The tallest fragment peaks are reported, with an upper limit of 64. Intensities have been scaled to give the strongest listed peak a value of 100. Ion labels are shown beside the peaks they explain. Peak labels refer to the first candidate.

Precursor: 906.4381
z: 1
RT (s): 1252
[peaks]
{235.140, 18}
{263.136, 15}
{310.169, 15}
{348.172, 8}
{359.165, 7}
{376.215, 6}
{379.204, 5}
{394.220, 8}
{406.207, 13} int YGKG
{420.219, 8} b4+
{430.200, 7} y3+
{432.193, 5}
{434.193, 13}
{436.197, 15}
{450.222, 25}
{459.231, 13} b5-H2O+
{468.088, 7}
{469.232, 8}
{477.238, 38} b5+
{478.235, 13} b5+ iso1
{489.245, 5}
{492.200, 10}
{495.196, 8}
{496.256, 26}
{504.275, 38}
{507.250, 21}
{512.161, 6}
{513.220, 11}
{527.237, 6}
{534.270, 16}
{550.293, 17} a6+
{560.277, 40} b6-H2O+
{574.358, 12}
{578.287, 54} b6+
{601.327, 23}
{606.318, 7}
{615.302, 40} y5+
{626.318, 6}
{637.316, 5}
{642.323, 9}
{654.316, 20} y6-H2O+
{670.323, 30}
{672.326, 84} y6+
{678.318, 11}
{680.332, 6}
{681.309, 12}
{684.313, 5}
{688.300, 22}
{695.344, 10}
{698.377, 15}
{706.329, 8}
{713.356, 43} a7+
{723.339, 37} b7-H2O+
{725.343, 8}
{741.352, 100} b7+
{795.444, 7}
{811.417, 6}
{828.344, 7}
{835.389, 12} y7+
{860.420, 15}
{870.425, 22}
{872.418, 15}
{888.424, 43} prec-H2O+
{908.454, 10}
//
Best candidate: AYGKGTYF - near certain, 99%
Chemical formula: C44H59N9O12 | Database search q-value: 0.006

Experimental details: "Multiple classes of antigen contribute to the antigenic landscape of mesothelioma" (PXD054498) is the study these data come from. The specimen is from Homo sapiens. The sample: material: pleural effusion cells; clinical group: epithelioid malignant pleural mesothelioma; extract: HLA class I peptides (W6/32 immunoprecipitation). Protease: none. For these measurements the instrument was Bruker Daltonics timsTOF series.